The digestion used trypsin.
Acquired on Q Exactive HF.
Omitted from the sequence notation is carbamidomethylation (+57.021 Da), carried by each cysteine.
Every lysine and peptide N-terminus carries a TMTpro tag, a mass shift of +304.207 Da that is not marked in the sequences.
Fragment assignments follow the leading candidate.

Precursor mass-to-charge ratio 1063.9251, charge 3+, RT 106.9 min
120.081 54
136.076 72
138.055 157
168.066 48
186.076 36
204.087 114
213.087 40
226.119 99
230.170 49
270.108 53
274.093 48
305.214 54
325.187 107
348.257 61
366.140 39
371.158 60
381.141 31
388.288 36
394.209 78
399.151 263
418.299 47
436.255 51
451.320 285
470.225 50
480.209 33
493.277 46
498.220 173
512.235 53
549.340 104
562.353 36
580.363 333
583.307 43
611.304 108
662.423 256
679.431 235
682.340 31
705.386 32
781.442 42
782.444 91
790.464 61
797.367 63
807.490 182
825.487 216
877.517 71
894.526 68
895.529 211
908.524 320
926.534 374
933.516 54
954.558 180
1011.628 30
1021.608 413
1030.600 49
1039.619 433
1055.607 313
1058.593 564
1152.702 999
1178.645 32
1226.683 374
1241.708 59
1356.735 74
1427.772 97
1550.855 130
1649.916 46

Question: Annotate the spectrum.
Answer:
mz,ion
451.320,y1 +K
580.363,y2 +E
679.431,y3 +V
807.490,y4 +Q
954.558,y5 +F
1055.607,y6 +T
1241.708,y8 +SV
1356.735,y9 +D
1427.772,y10 +A
436.255,b1 +M
549.340,b2 +L
662.423,b3 +I
825.487,b4 +Y
926.534,b5 +T
1039.619,b6 +I
1152.702,b7 +L
1550.855,b11
1649.916,b12 +V
562.353,y2-H2O
790.464,y4-NH3
705.386,y10-H2O++
908.524,b5-H2O
1021.608,b6-H2O
1011.628,a6
213.087,internal PD
270.108,internal PDG
399.151,internal PDGE
498.220,internal PDGEV
611.304,internal PDGEVI
120.081,imm F
136.076,imm Y
305.214,intact tag

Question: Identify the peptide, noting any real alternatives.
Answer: MLIYTILPDGEVIADSVTFQVEK
Confidence: 99%

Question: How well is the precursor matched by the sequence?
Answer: We calculate m/z 1063.9253, so the error is -0.2 ppm.